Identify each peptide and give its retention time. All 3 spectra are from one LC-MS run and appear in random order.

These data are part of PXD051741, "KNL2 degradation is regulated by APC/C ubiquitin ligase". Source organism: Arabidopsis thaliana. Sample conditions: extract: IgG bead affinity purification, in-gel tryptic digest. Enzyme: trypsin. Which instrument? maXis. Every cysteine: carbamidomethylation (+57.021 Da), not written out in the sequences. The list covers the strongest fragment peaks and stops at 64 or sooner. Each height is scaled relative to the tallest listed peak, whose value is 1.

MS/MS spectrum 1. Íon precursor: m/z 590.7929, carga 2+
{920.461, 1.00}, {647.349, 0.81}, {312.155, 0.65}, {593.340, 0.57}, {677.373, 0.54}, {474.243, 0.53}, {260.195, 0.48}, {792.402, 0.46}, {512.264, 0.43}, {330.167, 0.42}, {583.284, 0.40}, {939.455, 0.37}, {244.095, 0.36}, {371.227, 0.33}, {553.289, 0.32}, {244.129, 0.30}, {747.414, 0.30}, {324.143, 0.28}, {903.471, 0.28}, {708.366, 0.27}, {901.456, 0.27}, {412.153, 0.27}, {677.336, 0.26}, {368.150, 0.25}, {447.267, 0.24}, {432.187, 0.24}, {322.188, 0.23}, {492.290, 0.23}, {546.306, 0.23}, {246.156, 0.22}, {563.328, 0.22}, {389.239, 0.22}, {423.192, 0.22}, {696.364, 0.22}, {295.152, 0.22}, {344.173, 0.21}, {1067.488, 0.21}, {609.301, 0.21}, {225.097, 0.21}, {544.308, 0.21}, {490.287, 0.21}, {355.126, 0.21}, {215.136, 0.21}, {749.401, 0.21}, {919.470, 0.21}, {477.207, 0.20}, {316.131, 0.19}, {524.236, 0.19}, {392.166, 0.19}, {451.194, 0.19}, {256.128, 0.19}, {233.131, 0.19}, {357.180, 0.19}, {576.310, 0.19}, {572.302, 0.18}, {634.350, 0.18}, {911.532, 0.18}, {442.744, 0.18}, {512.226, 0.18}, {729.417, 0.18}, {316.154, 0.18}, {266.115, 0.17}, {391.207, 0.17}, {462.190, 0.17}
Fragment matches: 920.461 y8+, 677.373 y6+, 792.402 y7+, 322.188 y2+, 492.290 y4+, 546.306 y5-NH3+, 563.328 y5+, 1067.488 y9+, 233.131 a2+
Candidate: IM(+15.99)QN(+0.98)NAAVFR
Confidence: very strong
Eluted at 27.4 min

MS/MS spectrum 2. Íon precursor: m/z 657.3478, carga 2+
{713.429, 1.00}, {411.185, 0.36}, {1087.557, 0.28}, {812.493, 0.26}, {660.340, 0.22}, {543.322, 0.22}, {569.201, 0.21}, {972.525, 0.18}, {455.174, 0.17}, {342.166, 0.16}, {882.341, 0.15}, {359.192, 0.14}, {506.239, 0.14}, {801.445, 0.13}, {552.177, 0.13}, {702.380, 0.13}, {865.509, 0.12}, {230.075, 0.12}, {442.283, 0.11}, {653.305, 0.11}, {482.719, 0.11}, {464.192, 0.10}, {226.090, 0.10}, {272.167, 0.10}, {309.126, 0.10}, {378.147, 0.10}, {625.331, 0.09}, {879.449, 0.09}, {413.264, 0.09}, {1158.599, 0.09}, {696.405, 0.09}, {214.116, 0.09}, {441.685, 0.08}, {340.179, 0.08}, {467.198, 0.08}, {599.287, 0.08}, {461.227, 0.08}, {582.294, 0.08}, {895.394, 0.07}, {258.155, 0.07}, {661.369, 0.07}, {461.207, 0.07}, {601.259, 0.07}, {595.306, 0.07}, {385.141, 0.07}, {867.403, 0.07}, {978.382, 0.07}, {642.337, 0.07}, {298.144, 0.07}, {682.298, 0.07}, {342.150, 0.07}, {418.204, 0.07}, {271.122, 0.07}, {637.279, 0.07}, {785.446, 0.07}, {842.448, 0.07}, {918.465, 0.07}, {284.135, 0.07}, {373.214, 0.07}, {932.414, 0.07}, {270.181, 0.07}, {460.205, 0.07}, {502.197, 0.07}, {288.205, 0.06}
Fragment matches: 713.429 y7+, 1087.557 y10+, 812.493 y8+, 543.322 y5+, 972.525 y9+, 342.166 b3+, 442.283 y4+, 272.167 y2+, 1158.599 y11+, 696.405 y7-NH3+, 601.259 b5+, 270.181 int(VGL), 502.197 b4+
Candidate: (+42.01)-LADCVGLTLGPR
Confidence: strong
Eluted at 55.6 min

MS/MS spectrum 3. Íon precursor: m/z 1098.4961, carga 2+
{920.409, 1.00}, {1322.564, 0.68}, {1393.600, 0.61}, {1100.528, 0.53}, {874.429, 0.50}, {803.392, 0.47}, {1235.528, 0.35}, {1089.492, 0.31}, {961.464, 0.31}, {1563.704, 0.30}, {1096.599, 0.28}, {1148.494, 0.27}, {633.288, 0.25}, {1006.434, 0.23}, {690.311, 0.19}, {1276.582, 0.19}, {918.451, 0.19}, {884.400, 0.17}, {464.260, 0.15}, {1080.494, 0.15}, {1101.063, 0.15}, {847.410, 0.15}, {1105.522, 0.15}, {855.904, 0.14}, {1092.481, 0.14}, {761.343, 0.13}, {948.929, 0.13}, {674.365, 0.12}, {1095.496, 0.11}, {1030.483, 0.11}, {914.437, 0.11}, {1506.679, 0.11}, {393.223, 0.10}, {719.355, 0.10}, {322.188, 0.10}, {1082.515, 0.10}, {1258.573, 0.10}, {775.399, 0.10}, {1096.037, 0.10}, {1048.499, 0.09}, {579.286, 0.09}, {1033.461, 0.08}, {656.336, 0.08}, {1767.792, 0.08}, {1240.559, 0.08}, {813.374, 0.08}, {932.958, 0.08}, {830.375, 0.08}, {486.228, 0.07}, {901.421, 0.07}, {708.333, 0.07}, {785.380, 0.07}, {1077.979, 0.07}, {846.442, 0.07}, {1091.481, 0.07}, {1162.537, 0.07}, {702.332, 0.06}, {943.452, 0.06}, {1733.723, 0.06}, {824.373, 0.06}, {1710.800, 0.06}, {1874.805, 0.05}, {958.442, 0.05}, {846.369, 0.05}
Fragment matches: 920.409 y8+, 1322.564 y13+, 1393.600 y14+, 874.429 b9+, 803.392 b8+, 1235.528 y12+, 1089.492 precursor-H2O++, 961.464 b10+, 1563.704 y16+, 1148.494 y11+, 633.288 b6+, 1006.434 y20++, 690.311 b7+, 1276.582 b14+, 884.400 y18++, 464.260 y4+, 1105.522 b12+, 948.929 y19++, 1030.483 b11-H2O+, 1506.679 y15+, 393.223 y3+, 322.188 y2+, 1258.573 b14-H2O+, 775.399 a8+, 1048.499 b11+, 579.286 y5+, 1767.792 y18+, 708.333 y6+, 785.380 b8-H2O+, 1091.481 y10+, 1162.537 b13+, 943.452 b10-H2O+, 1874.805 b20+
Candidate: AIDEGFGLASSGGNPDEDAAFR
Confidence: very strong
Eluted at 52.4 min